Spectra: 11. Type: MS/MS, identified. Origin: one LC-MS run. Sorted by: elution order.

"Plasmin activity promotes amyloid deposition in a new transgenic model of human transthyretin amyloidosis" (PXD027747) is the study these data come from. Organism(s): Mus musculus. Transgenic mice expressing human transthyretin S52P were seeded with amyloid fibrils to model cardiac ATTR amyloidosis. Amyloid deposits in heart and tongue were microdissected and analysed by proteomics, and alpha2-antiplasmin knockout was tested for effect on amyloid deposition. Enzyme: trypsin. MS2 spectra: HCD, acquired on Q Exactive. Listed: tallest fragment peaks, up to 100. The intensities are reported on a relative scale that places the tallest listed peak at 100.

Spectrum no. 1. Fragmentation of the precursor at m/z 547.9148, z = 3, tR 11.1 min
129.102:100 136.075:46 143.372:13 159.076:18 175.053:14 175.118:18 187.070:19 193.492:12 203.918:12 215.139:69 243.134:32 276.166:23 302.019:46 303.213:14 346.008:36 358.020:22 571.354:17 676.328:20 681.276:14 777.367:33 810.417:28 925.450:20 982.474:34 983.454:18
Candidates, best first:
1. LEDACQGDSGGPHVTR, probability 90%
Ion assignments:
ion	m/z
y1	175.118
a2	215.139
b2	243.134
y2	276.166
y8	810.417
y9	925.450
y10	982.474

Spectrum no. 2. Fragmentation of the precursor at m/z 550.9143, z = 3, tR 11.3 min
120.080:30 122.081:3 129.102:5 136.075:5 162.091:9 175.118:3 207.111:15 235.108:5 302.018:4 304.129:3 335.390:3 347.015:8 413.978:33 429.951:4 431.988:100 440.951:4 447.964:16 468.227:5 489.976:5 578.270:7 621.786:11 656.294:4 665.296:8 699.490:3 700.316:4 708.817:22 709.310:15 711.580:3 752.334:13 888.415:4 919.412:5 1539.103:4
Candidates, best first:
1. FSSSSGYGGGSSRVCGR, probability 90%
Ion assignments:
ion	m/z
immonium F	120.080
immonium Y	136.075
y1	175.118
a2	207.111
b2	235.108
b3-H2O	304.129
y10^2	468.227
y12^2	578.270
y13^2	621.786
y14-H2O^2	656.294
y14^2	665.296
y15^2	708.817
y16^2	752.334

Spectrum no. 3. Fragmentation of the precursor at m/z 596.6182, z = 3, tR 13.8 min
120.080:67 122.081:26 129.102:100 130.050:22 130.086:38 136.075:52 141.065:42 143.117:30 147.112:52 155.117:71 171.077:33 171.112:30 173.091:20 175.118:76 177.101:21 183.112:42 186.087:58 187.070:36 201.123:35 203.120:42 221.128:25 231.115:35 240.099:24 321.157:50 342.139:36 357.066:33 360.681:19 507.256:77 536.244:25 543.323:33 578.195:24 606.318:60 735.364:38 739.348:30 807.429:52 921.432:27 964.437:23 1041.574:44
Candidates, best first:
1. ANLM(ox)HNLGGEEVSVACK, probability 90%
Ion assignments:
ion	m/z
y1-H2O	129.102
y1-NH3	130.086
y1	147.112
b2	186.087
y3	321.157
y5	507.256
y6	606.318
y7	735.364
y9	921.432

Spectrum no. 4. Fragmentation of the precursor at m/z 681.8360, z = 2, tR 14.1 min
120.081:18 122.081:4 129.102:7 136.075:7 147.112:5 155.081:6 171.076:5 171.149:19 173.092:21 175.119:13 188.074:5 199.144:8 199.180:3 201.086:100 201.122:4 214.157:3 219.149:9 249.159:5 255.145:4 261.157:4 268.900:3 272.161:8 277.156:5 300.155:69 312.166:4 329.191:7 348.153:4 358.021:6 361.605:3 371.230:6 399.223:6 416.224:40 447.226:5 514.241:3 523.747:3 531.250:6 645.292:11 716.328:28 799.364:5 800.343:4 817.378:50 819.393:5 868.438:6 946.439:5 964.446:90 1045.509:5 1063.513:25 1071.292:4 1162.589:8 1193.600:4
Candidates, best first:
1. VAIDFTASNGDPR, probability 85%
2. other, probability 15%
Ion assignments:
ion	m/z
immonium F	120.081
y1	175.119
y2-NH3	255.145
internal AID	300.155
a4	371.230
b4	399.223
internal AIDF	447.226
y6	645.292
y7	716.328
y8-H2O	799.364
y8	817.378
y9-H2O	946.439
y9	964.446

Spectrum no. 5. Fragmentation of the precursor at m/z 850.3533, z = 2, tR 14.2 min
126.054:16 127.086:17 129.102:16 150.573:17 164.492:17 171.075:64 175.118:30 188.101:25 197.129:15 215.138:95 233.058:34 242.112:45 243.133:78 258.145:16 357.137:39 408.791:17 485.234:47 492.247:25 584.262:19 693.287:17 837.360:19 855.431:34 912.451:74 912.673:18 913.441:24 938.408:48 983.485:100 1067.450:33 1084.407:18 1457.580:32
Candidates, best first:
1. IECESAETTEDCIEK, probability 90%
Ion assignments:
ion	m/z
y1-H2O	129.102
a2	215.138
b2	243.133
y2-H2O	258.145
y4	492.247
y7	837.360
y8	938.408
y9	1067.450
y13	1457.580

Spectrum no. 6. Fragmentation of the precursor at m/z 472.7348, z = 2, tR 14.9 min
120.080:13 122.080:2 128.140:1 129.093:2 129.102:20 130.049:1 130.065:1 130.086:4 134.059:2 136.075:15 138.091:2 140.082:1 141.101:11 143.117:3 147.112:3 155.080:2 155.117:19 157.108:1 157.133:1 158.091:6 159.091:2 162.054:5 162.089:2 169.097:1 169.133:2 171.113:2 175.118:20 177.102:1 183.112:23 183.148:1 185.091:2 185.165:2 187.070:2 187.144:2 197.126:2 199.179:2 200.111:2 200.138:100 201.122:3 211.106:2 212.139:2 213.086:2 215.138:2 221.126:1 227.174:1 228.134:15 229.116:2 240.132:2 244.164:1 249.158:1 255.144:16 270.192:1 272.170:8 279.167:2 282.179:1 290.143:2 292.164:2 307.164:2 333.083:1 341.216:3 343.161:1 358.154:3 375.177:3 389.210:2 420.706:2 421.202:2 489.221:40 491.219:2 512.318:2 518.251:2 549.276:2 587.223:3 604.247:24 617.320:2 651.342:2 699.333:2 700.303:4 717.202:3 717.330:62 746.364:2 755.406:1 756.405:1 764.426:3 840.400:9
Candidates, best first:
1. NILDNCPR, probability 99%
Ion assignments:
ion	m/z
y1-H2O	157.108
y1-NH3	158.091
y1	175.118
internal IL-CO	199.179
a2	200.138
internal LD-CO	201.122
b2-NH3	211.106
internal IL	227.174
b2	228.134
internal LD	229.116
y2-NH3	255.144
y2	272.170
internal DNC	333.083
b3	341.216
internal LDN	343.161
y3-NH3	358.154
y3	375.177
y4	489.221
y5-NH3	587.223
y5	604.247
y6-NH3	700.303
y6	717.330

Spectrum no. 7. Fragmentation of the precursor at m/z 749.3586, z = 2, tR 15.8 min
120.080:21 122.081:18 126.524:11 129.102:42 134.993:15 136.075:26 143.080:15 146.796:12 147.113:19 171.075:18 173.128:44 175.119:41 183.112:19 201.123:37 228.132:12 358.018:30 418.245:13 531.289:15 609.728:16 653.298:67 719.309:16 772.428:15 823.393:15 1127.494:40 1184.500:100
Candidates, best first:
1. ISIGGGSCGIGGGYGSR, probability 90%
Ion assignments:
ion	m/z
immonium Y	136.075
a2	173.128
y1	175.119
b2-H2O	183.112
b2	201.123
internal IGG	228.132
y7	653.298
y9	823.393
y13	1127.494
y14	1184.500

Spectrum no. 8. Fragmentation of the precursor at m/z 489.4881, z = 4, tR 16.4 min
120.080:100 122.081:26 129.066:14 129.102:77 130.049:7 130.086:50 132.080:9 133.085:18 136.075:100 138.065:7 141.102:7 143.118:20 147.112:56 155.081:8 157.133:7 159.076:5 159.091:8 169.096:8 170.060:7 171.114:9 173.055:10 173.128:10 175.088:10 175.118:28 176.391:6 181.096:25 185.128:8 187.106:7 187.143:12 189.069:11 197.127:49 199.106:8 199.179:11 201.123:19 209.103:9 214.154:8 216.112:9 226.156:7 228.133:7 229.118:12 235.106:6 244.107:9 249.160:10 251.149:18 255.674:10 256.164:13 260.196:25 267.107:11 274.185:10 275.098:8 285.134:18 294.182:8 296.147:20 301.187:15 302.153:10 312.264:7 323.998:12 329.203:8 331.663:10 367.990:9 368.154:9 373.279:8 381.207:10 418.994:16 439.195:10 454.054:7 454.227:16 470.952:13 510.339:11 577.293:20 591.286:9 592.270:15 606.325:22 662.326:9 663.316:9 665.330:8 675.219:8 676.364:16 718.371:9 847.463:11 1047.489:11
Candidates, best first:
1. QLTEHAVEGDCDFHILK, probability 90%
Ion assignments:
ion	m/z
immonium F	120.080
y1-H2O	129.102
y1-NH3	130.086
y1	147.112
y3^2	187.143
a2	214.154
y4^2	255.674
y2	260.196
b5-H2O^2	296.147
y5^2	329.203
b6-H2O^2	331.663
internal TEH	368.154
y3	373.279
internal TEHA	439.195
b4-H2O	454.227
y4	510.339
b5-H2O	591.286
b5-NH3	592.270
b6-H2O	662.326
y9	1047.489

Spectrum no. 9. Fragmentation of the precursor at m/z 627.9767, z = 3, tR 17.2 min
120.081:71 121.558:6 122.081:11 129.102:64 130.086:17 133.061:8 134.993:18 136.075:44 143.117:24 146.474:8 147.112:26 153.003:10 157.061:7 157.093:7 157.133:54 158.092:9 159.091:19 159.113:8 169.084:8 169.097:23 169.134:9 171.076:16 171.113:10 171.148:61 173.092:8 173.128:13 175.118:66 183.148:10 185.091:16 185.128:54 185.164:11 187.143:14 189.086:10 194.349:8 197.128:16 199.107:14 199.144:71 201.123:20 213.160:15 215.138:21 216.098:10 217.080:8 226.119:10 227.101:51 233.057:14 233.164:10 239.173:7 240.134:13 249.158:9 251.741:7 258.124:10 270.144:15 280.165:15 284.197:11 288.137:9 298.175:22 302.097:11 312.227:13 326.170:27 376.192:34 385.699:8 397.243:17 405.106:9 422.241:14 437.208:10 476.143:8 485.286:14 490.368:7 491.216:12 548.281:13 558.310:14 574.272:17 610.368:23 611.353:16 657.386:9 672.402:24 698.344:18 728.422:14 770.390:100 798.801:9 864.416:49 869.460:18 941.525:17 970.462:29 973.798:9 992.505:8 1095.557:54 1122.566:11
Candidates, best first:
1. VVIACEGDPEVPVHFDR, probability 99%
Ion assignments:
ion	m/z
immonium F	120.081
y1-NH3	158.092
a2	171.148
y1	175.118
b2	199.144
internal VIA	284.197
internal IAC	288.137
internal EGD	302.097
b3	312.227
internal PEV	326.170
y6^2	385.699
internal CEGD	405.106
y3	437.208
y9^2	548.281
y4	574.272
y6	770.390
y7	869.460
y9	1095.557

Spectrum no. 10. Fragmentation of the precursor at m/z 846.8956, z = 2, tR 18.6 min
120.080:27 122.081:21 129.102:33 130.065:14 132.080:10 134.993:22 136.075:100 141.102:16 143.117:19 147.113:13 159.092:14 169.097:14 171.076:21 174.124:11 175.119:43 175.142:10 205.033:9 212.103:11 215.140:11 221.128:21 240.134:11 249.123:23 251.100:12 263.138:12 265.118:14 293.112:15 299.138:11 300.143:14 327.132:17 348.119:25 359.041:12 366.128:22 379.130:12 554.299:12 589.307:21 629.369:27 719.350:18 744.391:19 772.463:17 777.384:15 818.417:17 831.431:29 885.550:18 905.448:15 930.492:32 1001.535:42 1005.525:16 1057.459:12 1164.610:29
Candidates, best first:
1. DSYYYAVSDLQVGGR, probability 99%
Ion assignments:
ion	m/z
immonium Y	136.075
y1	175.119
b3-H2O	348.119
b3	366.128
y6	629.369
y7	744.391
y8	831.431
y9	930.492
y10	1001.535
y11	1164.610

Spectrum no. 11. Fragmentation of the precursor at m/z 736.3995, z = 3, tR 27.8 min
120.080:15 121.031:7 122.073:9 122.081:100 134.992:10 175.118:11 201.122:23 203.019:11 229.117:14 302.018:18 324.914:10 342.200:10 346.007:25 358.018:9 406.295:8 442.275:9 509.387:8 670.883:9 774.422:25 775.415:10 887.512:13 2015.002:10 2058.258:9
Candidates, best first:
1. DILFLFDGSVNVLGQFPAVR, probability 90%
Ion assignments:
ion	m/z
immonium F	120.080
y1	175.118
a2	201.122
b2	229.117
b3	342.200
y4	442.275
y7	774.422
y8	887.512